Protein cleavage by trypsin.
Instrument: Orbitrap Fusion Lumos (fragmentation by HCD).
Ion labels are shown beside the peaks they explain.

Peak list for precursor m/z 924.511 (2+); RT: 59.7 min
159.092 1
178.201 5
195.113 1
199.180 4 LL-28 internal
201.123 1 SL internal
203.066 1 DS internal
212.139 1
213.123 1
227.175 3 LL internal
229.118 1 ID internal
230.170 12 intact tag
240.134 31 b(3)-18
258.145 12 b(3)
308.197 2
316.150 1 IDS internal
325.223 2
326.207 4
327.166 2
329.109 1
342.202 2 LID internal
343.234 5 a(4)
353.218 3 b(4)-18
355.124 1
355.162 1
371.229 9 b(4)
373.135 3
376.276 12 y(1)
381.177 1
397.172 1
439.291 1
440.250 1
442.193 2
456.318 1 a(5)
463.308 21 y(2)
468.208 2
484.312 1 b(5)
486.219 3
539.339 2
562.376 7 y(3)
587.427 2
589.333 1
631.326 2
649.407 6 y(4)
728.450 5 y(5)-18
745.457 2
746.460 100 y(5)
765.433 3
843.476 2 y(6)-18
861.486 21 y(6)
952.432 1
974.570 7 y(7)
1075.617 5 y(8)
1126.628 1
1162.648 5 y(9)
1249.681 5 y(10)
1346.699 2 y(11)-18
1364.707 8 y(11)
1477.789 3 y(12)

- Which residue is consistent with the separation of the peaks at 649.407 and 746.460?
  The gap is 97.053, which matches proline (P), residue mass 97.053.

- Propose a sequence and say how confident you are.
  1) GSLLIDSSTIDPSVSK(tmt) (prob. 0.99)

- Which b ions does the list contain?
  b3, b4 and b5.

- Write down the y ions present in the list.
  y1, y2, y3, y4, y5, y6, y7, y8, y9, y10, y11 and y12.

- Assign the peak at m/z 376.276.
  mz=376.276; ion=y(1); description=the last residue (K), charge 1+